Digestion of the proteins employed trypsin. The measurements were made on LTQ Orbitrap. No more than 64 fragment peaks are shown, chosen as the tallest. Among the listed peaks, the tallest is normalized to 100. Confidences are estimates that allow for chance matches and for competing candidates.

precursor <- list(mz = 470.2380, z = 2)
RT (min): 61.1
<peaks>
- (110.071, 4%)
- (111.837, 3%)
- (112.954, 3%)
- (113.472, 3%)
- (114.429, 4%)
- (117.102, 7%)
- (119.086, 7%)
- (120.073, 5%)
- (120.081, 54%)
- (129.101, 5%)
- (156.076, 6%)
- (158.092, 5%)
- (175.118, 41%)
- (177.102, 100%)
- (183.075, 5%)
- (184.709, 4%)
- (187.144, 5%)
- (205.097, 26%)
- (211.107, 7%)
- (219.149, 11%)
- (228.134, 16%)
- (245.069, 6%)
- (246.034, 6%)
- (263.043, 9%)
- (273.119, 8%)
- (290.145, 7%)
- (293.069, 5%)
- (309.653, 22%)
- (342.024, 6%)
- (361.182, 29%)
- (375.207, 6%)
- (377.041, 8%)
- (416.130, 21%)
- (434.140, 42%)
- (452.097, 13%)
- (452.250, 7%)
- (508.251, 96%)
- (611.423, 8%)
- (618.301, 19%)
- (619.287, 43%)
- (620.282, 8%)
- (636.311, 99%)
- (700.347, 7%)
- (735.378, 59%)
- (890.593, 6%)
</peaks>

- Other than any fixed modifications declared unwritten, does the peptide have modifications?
  No, none to report.

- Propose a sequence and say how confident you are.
  GFVQFADR (firm, 99%)

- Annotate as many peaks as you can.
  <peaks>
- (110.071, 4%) unassigned
- (111.837, 3%) unassigned
- (112.954, 3%) unassigned
- (113.472, 3%) unassigned
- (114.429, 4%) unassigned
- (117.102, 7%) unassigned
- (119.086, 7%) unassigned
- (120.073, 5%) unassigned
- (120.081, 54%) imm. F
- (129.101, 5%) unassigned
- (156.076, 6%) unassigned
- (158.092, 5%) y1-NH3
- (175.118, 41%) y1
- (177.102, 100%) a2
- (183.075, 5%) unassigned
- (184.709, 4%) unassigned
- (187.144, 5%) unassigned
- (205.097, 26%) b2
- (211.107, 7%) unassigned
- (219.149, 11%) unassigned
- (228.134, 16%) internal VQ
- (245.069, 6%) unassigned
- (246.034, 6%) unassigned
- (263.043, 9%) unassigned
- (273.119, 8%) y2-NH3
- (290.145, 7%) y2
- (293.069, 5%) unassigned
- (309.653, 22%) y5-H2O++
- (342.024, 6%) unassigned
- (361.182, 29%) y3
- (375.207, 6%) unassigned
- (377.041, 8%) unassigned
- (416.130, 21%) unassigned
- (434.140, 42%) unassigned
- (452.097, 13%) unassigned
- (452.250, 7%) unassigned
- (508.251, 96%) y4
- (611.423, 8%) unassigned
- (618.301, 19%) y5-H2O
- (619.287, 43%) y5-NH3
- (620.282, 8%) unassigned
- (636.311, 99%) y5
- (700.347, 7%) unassigned
- (735.378, 59%) y6
- (890.593, 6%) unassigned
</peaks>

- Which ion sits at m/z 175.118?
  The signal at m/z 175.118 corresponds to y1, namely the last residue (R), charge 1+.

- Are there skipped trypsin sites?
  Missed sites: 0.

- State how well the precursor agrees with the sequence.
  Computed m/z 470.2378, giving +0.5 ppm error.

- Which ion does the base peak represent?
  m/z 177.102 is identified as a2, representing the first 2 residues (GF), charge 1+, minus CO.